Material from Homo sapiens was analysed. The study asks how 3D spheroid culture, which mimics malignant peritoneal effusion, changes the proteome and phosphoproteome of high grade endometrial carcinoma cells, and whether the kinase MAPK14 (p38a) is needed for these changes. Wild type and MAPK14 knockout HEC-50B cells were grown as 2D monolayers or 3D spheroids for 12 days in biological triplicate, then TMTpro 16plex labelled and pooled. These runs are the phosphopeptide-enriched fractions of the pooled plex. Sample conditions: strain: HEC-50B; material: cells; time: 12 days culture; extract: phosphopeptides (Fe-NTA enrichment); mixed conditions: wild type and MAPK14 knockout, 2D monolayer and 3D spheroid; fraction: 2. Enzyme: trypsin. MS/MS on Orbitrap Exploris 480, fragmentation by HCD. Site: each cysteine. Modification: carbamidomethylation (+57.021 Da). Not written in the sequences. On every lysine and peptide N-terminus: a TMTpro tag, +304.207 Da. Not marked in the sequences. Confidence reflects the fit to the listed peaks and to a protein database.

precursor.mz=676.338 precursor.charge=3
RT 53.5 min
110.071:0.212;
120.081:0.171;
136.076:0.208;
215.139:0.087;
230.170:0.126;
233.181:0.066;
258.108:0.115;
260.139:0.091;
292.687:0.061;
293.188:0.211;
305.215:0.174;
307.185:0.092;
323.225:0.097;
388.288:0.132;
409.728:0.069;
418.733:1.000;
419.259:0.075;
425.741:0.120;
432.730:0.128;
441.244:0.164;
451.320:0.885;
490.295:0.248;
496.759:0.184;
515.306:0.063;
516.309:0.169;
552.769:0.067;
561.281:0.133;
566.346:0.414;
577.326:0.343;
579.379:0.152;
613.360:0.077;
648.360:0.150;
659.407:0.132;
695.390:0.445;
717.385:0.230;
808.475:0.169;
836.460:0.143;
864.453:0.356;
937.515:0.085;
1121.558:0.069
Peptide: NASAS[Phospho]FQELEDK
Probability correct: 99%
Also possible: none close
Modifications: phosphorylation on S5 | Formula: C72[13C]14H138N17[15N]4O32P | Share of listed intensity explained: 50% | Backbone bonds with an ion: 9 of 11 | Protein match: DnaJ homolog subfamily C member 2 (DNAJC2, Q99543) | Protein positions: 45-56 | Observed mass: 2025.992 Da | Order taken from the database: S5-Q7
Peak identities:
110.071:0.212 (unassigned);
120.081:0.171 (imm F);
136.076:0.208 (unassigned);
215.139:0.087 (unassigned);
230.170:0.126 (unassigned);
233.181:0.066 (unassigned);
258.108:0.115 (int. QE);
260.139:0.091 (unassigned);
292.687:0.061 (unassigned);
293.188:0.211 (unassigned);
305.215:0.174 (whole tag);
307.185:0.092 (unassigned);
323.225:0.097 (unassigned);
388.288:0.132 (unassigned);
409.728:0.069 (unassigned);
418.733:1.000 (unassigned);
419.259:0.075 (b1);
425.741:0.120 (unassigned);
432.730:0.128 (unassigned);
441.244:0.164 (unassigned);
451.320:0.885 (y1);
490.295:0.248 (b2);
496.759:0.184 (unassigned);
515.306:0.063 (unassigned);
516.309:0.169 (unassigned);
552.769:0.067 (unassigned);
561.281:0.133 (unassigned);
566.346:0.414 (y2);
577.326:0.343 (b3);
579.379:0.152 (unassigned);
613.360:0.077 (unassigned);
648.360:0.150 (b4);
659.407:0.132 (unassigned);
695.390:0.445 (y3);
717.385:0.230 (b5-H3PO4);
808.475:0.169 (y4);
836.460:0.143 (unassigned);
864.453:0.356 (b6-H3PO4);
937.515:0.085 (y5);
1121.558:0.069 (b8-H3PO4)